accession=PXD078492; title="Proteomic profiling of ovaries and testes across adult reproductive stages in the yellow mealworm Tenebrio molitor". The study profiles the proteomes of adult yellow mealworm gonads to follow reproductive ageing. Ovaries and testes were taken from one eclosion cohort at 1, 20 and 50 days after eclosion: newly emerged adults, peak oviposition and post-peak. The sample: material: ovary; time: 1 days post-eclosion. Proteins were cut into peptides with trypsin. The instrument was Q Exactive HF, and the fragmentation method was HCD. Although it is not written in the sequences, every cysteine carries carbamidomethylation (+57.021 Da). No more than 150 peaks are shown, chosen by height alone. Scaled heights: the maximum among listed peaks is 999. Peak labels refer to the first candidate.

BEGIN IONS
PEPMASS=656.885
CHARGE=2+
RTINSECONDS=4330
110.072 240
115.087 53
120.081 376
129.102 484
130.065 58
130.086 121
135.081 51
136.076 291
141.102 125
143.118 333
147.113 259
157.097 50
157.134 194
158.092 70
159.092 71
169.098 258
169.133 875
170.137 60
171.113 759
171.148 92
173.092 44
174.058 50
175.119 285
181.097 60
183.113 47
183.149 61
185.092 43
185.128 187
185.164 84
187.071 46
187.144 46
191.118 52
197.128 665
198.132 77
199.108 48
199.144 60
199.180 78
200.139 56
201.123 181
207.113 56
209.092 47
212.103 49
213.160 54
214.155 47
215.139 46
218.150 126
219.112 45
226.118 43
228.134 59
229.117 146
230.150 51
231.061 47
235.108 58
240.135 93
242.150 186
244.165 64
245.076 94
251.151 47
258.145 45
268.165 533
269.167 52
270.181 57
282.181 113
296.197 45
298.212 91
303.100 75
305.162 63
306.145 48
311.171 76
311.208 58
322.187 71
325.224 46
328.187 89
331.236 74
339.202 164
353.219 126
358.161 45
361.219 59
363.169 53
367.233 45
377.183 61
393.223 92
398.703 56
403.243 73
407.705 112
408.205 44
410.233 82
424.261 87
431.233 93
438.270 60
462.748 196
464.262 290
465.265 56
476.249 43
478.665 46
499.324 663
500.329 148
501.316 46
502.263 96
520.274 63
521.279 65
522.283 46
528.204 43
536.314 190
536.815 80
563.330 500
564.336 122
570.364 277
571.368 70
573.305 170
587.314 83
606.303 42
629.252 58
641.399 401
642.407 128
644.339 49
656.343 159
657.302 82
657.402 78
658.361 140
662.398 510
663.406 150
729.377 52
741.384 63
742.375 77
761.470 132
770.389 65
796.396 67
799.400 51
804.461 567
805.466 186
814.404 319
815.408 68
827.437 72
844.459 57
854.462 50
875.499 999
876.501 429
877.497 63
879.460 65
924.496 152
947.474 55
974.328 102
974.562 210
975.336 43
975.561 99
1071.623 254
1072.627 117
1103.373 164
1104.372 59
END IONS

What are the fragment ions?
* 147.11 = y1
* 218.15 = y2
* 331.24 = y3
* 499.32 = y5
* 570.36 = y6
* 641.40 = y7
* 804.46 = y8
* 875.50 = y9
* 974.56 = y10
* 1071.62 = y11
* 536.31 = y11++
* 171.11 = b2
* 242.15 = b3
* 339.20 = b4
* 438.27 = b5
* 129.10 = y1-H2O
* 130.09 = y1-NH3
* 200.14 = y2-H2O
* 201.12 = y2-NH3
* 143.12 = a2
* 214.16 = a3
* 311.21 = a4
* 240.14 = AAP internal
* 268.17 = APV internal
* 282.18 = PAI internal
* 306.15 = AYA internal
* 311.17 = AAPA internal
* 353.22 = APAI internal
* 377.18 = AYAA internal
* 502.26 = PVAYA internal
* 573.31 = PVAYAA internal
* 136.08 = Imm-Y
* 269.17 = APV internal 13C
* 500.33 = y5 13C
* 536.82 = y11++ 13C
* 571.37 = y6 13C
* 642.41 = y7 13C
* 805.47 = y8 13C
* 876.50 = y9 13C
* 877.50 = y9 13C2
* 975.56 = y10 13C
* 1072.63 = y11 13C

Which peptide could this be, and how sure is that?
VAAPVAYAAPAIAK
ID confidence: 0.99

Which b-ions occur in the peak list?
b2, b3, b4 and b5.

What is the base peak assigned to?
The identity of the m/z 875.499 peak is y9: the last 9 residues (AYAAPAIAK), charge 1+.

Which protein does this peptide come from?
Uncharacterized protein (GEV33_008419, A0A8J6HHB4), residues 180 to 193.